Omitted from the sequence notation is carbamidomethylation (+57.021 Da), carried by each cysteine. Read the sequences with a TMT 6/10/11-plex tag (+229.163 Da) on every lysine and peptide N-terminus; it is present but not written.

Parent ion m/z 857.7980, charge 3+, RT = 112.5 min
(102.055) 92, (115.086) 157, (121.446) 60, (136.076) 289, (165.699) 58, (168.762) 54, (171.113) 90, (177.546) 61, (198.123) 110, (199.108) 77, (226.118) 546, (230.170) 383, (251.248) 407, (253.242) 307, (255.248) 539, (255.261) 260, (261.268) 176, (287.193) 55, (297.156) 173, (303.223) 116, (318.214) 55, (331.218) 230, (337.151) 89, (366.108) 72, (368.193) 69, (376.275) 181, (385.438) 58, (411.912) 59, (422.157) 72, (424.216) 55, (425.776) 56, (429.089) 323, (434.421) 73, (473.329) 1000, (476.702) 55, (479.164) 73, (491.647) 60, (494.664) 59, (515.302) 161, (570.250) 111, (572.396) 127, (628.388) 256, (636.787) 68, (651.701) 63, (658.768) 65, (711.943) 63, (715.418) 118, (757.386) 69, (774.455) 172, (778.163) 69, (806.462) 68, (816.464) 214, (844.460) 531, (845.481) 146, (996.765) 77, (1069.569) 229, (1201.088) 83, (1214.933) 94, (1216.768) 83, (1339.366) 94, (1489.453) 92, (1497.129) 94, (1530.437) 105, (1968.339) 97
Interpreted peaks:
y1 +K	376.275
y2 +P	473.329
y3 +V	572.396
y5 +SD	774.455
b1 +T	331.218
b3 +PS	515.302
b4 +I	628.388
b5 +S	715.418
b6 +E	844.460
b8 +PQ	1069.569
a1	303.223
a6	816.464
int. PQA	297.156
int. PQAA	368.193
int. PTPQ	424.216
int. PQAASD	570.250
E immonium	102.055
Y immonium	136.076
intact tag	230.170
Peptide: TPSISEPQYPTPQAASDVPK
Estimated probability: 99%
Mods: only the fixed ones | Elemental formula: C109[13C]8H185N25[15N]2O37 | Calculated monoisotopic mass: 2570.3634 Da | Explained intensity: 45% | Precursor neutral mass: 2570.372 Da

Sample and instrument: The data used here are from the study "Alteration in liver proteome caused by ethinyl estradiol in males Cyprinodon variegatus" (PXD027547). The specimen is from Cyprinodon variegatus. Sample conditions: run type: fraction series; material: liver; sex: male; TMT mix: 5 ethinyl estradiol 100 ng/L pools and 5 solvent control (DMSO) pools; time: 7 days exposure. Digested with trypsin. Measurements were performed with LTQ Orbitrap Elite as the instrument.